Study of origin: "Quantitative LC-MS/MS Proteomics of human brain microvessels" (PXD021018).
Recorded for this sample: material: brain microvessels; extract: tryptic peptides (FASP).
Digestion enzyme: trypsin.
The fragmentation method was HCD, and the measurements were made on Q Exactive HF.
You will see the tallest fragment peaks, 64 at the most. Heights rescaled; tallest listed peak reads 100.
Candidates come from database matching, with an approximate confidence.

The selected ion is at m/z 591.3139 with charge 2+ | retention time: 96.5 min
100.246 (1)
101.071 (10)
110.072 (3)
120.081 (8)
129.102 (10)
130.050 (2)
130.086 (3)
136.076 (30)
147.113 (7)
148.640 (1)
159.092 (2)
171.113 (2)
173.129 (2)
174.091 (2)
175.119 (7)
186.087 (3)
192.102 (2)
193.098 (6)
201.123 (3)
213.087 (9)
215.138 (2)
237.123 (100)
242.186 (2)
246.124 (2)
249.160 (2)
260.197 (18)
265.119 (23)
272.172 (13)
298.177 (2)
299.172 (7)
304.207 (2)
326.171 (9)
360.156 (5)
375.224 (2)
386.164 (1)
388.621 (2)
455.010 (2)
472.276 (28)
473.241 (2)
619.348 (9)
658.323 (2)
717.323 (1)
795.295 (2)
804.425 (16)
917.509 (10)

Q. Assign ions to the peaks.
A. imm. Q at 101.071; imm. F at 120.081; y1-18 at 129.102; y1-17 at 130.086; imm. Y at 136.076; y1 at 147.113; internal-LG at 171.113; internal-GQ at 186.087; internal-PD at 213.087; a2 at 237.123; y2-18 at 242.186; y2 at 260.197; b2 at 265.119; internal-LGQ at 299.172; internal-PDI at 326.171; internal-FPD at 360.156; y3 at 375.224; y4 at 472.276; internal-FPDI at 473.241; y5 at 619.348; y7 at 804.425; y8 at 917.509

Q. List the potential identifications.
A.
- TYLGQFPDIK | almost certain

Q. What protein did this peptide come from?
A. Amphiphysin (AMPH, P49418), residues 123 to 132; number of other genes with the same peptide: 1.

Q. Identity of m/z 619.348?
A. The identity of the m/z 619.348 peak is y5: the last 5 residues (FPDIK), charge 1+.

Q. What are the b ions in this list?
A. b2.